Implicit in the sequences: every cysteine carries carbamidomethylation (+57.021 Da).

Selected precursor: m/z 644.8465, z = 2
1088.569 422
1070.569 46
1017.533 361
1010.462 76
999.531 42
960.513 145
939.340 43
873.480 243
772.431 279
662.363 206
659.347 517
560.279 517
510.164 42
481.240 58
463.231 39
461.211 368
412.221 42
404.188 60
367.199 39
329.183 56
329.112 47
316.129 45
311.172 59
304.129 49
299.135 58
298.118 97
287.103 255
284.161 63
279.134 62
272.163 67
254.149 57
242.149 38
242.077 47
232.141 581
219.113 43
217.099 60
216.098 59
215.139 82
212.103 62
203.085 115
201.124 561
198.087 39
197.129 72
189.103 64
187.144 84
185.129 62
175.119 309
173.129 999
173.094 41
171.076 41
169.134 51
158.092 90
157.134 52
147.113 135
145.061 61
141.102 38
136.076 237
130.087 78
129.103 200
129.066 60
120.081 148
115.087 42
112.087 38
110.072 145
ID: SLAGSTLVVGGDGR
Match confidence: secure, 99%
Elemental formula: C53H93N17O20; Theoretical neutral mass: 1287.6783 Da; Share of listed intensity explained: 70%; From protein: phosphoglucomutase (alpha-D-glucose-1,6-bisphosphate-dependent) (LOC113503659, A0A7E5WL71); Protein's organism: Trichoplusia ni; Measured neutral mass: 1287.678 Da; Specificity: one end was not made by the enzyme; Order taken from the database: S1-L2, G11-D12
Identified fragments: imm. R-NH3 = 112.087, internal-AG = 129.066, internal-GS = 145.061, internal-LA-CO = 157.134, y1-NH3 = 158.092, a2 = 173.129, y1 = 175.119, internal-LA = 185.129, internal-TL-CO = 187.144, internal-TL-H2O = 197.129, internal-AGS-H2O = 198.087, b2 = 201.124, internal-TL = 215.139, internal-AGS = 216.098, y2 = 232.141, internal-LAG = 242.149, b3-H2O = 254.149, b3 = 272.163, b4-H2O = 311.172, b4 = 329.183, y4 = 404.188, y5 = 461.211, y6 = 560.279, y7 = 659.347, y8 = 772.431, y9 = 873.480, y10 = 960.513, y11-H2O = 999.531, y11 = 1017.533, y12-H2O = 1070.569, y12 = 1088.569

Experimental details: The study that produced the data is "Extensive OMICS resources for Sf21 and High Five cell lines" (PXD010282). Species in the dataset: Spodoptera frugiperda and Trichoplusia ni. The proteins had been digested by trypsin. Multiply charged fragments may be listed at their singly charged m/z, since the data were charge-deconvoluted.